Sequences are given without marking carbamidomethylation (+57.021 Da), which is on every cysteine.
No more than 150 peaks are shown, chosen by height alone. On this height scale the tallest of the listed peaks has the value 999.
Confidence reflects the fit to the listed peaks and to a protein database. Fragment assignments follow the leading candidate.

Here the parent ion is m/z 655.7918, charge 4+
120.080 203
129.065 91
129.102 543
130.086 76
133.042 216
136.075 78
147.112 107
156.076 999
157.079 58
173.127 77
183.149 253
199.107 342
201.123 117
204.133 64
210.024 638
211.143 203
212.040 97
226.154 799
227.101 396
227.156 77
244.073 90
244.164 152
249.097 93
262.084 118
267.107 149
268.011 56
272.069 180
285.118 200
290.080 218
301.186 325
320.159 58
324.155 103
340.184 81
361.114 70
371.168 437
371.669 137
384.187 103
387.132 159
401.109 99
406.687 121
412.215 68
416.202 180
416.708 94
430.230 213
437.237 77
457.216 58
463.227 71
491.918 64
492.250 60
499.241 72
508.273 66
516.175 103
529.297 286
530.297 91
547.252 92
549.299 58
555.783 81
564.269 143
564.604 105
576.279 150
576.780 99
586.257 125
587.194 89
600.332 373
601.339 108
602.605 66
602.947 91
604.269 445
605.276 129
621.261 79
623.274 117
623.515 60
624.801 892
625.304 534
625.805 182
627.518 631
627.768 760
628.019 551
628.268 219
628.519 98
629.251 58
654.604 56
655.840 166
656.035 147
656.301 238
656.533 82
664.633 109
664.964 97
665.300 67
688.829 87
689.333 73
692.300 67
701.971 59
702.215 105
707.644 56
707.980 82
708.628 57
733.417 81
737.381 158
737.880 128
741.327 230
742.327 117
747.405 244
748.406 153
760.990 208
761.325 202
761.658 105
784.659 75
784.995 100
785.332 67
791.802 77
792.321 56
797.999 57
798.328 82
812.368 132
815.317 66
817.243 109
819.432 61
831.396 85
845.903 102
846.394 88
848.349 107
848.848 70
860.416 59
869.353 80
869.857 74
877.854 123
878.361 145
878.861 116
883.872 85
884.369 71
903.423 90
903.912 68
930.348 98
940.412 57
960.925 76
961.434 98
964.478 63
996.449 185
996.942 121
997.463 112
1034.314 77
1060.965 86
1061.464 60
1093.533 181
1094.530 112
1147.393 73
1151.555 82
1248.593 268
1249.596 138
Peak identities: 156.076 -> y_1 +H; 285.118 -> y_2 +E; 384.187 -> y_3 +V; 547.252 -> y_4 +Y; 604.269 -> y_5 +G; 741.327 -> y_6 +H; 371.168 -> y_6^2; 812.368 -> y_7 +A; 406.687 -> y_7^2; 463.227 -> y_8^2 +I; 1151.555 -> y_10 +PE; 576.279 -> y_10^2; 1248.593 -> y_11 +P; 624.801 -> y_11^2; 737.381 -> y_13^2 +PK; 491.918 -> y_13^3; 845.903 -> y_15^2 +GC; 564.269 -> y_15^3; 903.423 -> y_16^2 +D; 602.605 -> y_16^3; 960.925 -> y_17^2 +D; 996.449 -> y_18^2 +A; 664.633 -> y_18^3; 1060.965 -> y_19^2 +E; 707.644 -> y_19^3; 760.990 -> y_20^3 +C; 627.518 -> y_22^4 +PE; 211.143 -> b_2 +LP; 340.184 -> b_3 +E; 629.251 -> b_5 +CE; 815.317 -> b_7 +AD; 930.348 -> b_8 +D; 1147.393 -> b_10 +GC; 848.349 -> b_15^2; 940.412 -> b_17^2 +IA; 267.107 -> y_2-18; 586.257 -> y_5-18; 183.149 -> a_2; 320.159 -> int GYV; 324.155 -> int PPE; 361.114 -> int CEA; 387.132 -> int PEC; 437.237 -> int PPEI; 457.216 -> int HGYV; 508.273 -> int PPEIA; 516.175 -> int PECE; 549.299 -> int PKPPE; 133.042 -> imm(C(cam)); 136.075 -> imm(Y); 157.079 -> y_1 iso1; 371.669 -> y_6^2 iso1; 492.250 -> y_13^3 iso1; 564.604 -> y_15^3 iso1; 576.780 -> y_10^2 iso1; 605.276 -> y_5 iso1; 625.304 -> y_11^2 iso1; 625.805 -> y_11^2 iso2; 627.768 -> y_22^4 iso1; 628.019 -> y_22^4 iso2; 628.268 -> y_22^4 iso3; 664.964 -> y_18^3 iso1; 665.300 -> y_18^3 iso2; 707.980 -> y_19^3 iso1; 737.880 -> y_13^2 iso1; 742.327 -> y_6 iso1; 761.325 -> y_20^3 iso1; 761.658 -> y_20^3 iso2; 848.848 -> b_15^2 iso1; 961.434 -> y_17^2 iso1; 996.942 -> y_18^2 iso1; 1061.464 -> y_19^2 iso1; 1249.596 -> y_11 iso1
Proposed peptides: {"LPECEADDGCPKPPEIAHGYVEH": "99%"}
PTMs: only the fixed ones | Calculated monoisotopic mass: 2619.1370 Da | Mass error: +0.4 ppm | Cleavages seen: 19 of 22 | Species: Homo sapiens

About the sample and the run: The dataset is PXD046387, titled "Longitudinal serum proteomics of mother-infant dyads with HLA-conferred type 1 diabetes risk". In terms of species, the sample is from Homo sapiens. Conditions of this sample: material: serum; clinical group: HLA-conferred type 1 diabetes risk; time: time of delivery. The digesting enzyme was trypsin. The mass spectrometer used was Q Exactive HF, with HCD as the fragmentation method.